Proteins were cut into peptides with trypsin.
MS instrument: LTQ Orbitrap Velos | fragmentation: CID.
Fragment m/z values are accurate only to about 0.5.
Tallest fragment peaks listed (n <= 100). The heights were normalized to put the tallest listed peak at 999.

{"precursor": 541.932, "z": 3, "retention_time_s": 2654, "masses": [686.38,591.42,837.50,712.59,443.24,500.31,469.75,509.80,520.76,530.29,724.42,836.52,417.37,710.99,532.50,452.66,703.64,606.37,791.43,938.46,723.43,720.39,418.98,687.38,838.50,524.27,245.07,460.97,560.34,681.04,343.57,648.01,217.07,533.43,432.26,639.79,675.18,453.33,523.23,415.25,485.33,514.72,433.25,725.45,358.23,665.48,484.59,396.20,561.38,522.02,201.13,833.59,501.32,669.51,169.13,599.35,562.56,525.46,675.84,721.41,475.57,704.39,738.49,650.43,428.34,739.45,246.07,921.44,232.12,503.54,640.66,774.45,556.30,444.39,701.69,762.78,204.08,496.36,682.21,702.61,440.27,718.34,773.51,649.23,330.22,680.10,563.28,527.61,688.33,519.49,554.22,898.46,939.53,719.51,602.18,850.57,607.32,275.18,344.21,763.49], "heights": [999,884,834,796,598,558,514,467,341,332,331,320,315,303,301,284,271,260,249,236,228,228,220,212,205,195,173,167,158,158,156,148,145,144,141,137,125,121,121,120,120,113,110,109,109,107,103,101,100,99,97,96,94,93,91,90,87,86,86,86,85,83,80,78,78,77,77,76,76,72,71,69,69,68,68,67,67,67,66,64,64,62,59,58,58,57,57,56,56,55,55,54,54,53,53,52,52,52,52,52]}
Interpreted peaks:
  204.08 y2
  275.18 y3
  500.31 y6
  686.38 y7
  417.37 y8++
  452.66 y9++
  509.80 y10++
  648.01 y12++
  712.59 y13++
  201.13 b2
  330.22 b3
  606.37 b5
  720.39 b6
  791.43 b7
  396.20 b7++
  938.46 b8
  469.75 b8++
  639.79 b11++
  710.99 b13++
  921.44 b8-NH3
  415.25 a4
  443.24 y5 or b4
  591.42 y11++ or b10++
  501.32 y6 isotope
  607.32 b5 isotope
  687.38 y7 isotope
  721.41 b6 isotope
  939.53 b8 isotope
Likeliest peptide: VTEIYNAM[+15.9949]WGPAAGK
Reliability: 99%
Modified residues: oxidation on M8 | Elemental formula: C73H110N18O22S | Theoretical neutral mass: 1622.7763 Da | Backbone bonds with an ion: 10 of 14 | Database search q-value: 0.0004 | Observed mass: 1622.774 Da | Residues the ladder does not order: V1-T2, I4-Y5, G10-P11, G14-K15